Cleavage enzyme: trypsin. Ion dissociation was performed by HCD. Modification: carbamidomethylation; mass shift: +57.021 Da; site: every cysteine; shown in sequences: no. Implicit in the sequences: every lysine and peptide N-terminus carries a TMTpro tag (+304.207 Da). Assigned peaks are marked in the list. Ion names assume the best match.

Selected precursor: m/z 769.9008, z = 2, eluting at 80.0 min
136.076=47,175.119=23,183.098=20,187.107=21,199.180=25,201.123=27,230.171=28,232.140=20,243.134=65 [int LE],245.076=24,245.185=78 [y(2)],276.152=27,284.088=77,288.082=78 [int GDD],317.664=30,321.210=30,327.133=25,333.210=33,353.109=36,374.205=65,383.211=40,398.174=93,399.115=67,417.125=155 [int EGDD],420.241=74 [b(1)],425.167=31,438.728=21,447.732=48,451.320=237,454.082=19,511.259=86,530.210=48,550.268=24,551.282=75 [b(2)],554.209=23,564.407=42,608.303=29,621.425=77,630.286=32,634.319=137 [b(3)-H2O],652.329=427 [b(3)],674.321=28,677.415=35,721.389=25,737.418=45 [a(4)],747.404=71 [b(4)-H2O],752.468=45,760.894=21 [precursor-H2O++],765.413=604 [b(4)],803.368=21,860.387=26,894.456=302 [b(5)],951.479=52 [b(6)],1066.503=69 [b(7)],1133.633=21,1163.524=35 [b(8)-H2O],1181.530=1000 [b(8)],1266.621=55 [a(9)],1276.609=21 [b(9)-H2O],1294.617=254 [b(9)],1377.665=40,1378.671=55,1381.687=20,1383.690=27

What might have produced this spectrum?
DMTLEGDDLIL [99%]